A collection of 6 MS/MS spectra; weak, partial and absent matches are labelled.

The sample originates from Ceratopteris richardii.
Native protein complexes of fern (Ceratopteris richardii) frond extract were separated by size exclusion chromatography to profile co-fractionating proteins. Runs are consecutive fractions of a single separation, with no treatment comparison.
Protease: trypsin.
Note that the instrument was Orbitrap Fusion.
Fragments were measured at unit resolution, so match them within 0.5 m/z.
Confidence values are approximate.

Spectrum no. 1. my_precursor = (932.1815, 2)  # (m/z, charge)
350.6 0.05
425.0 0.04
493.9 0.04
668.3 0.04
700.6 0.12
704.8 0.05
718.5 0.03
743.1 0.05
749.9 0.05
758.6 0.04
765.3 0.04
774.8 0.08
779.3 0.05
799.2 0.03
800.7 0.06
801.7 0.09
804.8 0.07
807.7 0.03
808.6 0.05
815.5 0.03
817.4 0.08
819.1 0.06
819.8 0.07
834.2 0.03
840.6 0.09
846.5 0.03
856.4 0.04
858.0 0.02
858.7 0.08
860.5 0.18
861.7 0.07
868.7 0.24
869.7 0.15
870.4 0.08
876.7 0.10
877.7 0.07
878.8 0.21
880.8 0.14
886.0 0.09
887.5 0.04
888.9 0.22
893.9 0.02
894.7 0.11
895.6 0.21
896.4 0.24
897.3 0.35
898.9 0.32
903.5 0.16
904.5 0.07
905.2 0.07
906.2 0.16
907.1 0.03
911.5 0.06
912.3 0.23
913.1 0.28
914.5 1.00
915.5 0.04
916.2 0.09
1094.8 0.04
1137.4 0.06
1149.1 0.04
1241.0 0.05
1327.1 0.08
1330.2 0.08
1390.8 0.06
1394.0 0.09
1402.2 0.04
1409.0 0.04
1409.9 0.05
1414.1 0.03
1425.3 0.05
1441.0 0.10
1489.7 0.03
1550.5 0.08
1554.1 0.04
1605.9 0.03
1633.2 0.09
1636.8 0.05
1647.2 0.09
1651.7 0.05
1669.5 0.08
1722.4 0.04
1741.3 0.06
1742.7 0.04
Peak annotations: none
Proposed peptides: unassigned

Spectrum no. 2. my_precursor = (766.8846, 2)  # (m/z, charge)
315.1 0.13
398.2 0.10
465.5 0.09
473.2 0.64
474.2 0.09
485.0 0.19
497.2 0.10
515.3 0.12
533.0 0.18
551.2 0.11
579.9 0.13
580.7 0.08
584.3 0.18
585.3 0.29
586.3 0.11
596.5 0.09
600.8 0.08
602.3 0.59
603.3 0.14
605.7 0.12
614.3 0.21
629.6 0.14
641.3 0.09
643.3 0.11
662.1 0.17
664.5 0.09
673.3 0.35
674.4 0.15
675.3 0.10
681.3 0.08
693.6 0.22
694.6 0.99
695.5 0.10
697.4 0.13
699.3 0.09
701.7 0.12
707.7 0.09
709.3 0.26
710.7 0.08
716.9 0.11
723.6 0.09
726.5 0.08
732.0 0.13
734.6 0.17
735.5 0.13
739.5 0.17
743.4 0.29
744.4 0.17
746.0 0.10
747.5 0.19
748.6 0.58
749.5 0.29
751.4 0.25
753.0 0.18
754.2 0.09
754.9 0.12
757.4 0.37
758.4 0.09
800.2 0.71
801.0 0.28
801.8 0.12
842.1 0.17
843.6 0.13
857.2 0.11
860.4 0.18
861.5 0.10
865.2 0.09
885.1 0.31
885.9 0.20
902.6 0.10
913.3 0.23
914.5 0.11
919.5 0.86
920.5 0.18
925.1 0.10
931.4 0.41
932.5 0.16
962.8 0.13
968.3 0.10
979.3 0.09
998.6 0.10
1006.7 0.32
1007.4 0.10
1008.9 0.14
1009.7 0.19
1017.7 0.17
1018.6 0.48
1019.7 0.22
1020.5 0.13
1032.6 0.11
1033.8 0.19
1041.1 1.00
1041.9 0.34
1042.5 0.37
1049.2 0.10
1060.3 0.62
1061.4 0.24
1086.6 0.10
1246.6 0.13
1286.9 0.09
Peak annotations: none
Proposed peptides: none found

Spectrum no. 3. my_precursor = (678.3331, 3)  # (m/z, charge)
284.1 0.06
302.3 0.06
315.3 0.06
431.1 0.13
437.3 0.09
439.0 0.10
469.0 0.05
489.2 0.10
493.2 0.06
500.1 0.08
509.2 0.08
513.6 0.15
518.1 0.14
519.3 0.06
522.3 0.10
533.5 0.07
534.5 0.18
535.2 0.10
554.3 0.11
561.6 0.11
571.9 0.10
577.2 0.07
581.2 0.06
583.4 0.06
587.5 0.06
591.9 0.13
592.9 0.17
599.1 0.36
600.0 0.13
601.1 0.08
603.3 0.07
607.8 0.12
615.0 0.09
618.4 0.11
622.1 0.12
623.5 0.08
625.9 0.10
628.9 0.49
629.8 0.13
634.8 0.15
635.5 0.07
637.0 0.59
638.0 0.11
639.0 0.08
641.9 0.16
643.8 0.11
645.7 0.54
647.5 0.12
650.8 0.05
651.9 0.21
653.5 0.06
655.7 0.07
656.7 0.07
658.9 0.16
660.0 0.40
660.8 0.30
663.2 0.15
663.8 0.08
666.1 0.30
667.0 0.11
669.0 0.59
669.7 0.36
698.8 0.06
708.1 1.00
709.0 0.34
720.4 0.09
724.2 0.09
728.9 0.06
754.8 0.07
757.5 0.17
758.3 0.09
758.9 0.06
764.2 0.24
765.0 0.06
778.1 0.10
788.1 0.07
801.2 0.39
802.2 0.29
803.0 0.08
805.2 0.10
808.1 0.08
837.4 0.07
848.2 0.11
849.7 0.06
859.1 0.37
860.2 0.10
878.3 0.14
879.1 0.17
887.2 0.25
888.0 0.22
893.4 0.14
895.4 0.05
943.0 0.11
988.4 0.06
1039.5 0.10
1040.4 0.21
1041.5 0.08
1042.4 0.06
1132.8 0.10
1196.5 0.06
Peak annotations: none
Proposed peptides: unknown

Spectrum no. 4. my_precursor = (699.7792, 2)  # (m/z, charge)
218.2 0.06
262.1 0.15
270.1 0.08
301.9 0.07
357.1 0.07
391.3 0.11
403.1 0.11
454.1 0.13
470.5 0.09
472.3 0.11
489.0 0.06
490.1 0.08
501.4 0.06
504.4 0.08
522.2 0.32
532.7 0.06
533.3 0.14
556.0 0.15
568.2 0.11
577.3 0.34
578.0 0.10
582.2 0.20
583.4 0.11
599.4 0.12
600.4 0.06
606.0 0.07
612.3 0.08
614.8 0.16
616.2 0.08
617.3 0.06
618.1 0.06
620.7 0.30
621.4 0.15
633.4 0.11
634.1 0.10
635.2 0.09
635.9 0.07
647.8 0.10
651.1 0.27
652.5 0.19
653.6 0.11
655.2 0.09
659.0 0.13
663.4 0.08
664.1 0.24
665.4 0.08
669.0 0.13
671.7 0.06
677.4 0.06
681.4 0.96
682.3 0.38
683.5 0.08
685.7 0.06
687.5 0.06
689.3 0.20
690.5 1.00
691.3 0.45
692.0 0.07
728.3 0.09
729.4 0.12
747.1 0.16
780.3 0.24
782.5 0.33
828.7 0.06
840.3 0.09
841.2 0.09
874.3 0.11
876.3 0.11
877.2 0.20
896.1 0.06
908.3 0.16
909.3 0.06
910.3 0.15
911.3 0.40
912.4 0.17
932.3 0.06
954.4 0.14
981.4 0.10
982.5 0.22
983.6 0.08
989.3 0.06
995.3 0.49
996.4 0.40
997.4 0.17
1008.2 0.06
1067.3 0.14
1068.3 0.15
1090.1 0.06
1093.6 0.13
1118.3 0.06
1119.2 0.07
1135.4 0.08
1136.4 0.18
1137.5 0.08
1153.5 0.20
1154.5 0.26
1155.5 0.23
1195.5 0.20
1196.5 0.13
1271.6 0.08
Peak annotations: none
Proposed peptides: no reliable match

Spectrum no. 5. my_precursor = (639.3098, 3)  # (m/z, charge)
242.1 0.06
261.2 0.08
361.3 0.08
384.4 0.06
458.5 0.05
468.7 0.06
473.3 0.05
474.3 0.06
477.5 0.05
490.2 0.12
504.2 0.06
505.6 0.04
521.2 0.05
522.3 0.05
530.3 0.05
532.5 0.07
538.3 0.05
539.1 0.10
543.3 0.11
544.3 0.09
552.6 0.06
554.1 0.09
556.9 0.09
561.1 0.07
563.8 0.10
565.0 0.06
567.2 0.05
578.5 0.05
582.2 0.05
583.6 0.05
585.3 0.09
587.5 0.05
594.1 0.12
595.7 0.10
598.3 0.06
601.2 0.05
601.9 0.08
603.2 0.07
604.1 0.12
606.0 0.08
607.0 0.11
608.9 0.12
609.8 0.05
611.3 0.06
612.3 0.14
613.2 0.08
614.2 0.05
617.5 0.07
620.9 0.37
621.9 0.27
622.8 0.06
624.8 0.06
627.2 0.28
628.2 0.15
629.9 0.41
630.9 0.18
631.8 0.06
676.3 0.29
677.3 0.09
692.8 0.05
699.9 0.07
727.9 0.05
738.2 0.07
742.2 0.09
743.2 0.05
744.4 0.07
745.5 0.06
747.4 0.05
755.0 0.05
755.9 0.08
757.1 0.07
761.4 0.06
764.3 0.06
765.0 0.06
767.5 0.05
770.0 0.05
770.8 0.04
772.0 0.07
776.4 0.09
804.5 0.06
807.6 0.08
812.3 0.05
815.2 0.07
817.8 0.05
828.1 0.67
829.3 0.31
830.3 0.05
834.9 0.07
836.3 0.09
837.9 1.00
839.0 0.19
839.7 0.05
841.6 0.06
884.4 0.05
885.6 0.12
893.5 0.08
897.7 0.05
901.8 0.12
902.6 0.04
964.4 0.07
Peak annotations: none
Proposed peptides: no reliable match

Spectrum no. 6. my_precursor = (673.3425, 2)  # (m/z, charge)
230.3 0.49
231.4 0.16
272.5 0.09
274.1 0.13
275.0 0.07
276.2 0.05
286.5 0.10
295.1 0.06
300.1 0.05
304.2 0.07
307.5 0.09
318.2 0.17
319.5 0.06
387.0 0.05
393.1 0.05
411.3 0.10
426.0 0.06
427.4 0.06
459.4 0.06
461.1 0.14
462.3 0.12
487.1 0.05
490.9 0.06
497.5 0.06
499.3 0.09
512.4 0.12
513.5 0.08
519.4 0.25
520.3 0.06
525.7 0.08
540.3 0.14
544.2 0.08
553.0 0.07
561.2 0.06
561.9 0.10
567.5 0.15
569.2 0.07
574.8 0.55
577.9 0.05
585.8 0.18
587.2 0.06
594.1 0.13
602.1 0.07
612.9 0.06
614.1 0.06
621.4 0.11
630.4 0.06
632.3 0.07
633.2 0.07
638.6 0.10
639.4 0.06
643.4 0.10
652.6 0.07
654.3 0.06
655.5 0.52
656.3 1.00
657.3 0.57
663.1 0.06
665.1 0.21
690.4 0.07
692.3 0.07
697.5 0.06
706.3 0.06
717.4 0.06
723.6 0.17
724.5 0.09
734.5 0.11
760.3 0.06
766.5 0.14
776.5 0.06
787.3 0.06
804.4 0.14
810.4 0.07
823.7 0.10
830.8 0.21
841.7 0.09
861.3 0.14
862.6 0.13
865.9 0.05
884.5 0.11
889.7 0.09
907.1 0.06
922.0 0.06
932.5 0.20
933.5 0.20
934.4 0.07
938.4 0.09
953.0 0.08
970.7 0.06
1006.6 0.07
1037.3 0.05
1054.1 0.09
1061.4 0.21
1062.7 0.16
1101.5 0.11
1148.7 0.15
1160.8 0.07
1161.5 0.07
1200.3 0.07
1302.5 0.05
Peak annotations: none
Proposed peptides: not identified